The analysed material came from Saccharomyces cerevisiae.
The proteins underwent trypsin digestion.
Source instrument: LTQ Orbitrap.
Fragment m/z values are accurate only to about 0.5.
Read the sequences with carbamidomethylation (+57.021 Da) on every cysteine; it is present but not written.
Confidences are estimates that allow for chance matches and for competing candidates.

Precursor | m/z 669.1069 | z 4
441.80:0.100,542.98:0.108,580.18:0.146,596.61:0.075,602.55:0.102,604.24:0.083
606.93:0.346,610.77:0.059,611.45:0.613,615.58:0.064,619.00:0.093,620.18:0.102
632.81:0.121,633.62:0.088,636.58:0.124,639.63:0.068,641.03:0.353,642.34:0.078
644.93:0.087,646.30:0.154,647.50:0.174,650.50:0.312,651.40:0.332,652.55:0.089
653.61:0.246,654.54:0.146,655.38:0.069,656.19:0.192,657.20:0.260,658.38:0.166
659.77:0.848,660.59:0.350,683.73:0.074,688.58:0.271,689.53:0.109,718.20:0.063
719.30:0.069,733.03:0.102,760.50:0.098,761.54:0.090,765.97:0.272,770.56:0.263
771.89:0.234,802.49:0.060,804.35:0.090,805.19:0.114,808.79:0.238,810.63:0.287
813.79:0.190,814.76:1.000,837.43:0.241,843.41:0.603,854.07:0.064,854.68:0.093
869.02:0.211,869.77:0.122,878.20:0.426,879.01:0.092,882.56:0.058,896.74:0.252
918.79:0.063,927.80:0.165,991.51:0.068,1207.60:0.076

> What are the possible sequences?
ILK[+6.0201]DDQTVESYHIQDGHSVHLVK[+6.0201], 0.99

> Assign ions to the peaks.
441.80 y8²⁺, 610.77 y11-H2O²⁺, 619.00 y16³⁺, 620.18 y11²⁺, 641.03 b11-H2O²⁺, 688.58 y6 or y12²⁺, 719.30 b6, 771.89 y20³⁺, 802.49 b7-H2O, 813.79 y14²⁺, 878.20 y15²⁺, 882.56 y8, 896.74 b15²⁺, 927.80 y16²⁺

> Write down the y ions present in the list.
y8, y11, y14, y15, y16 and y20.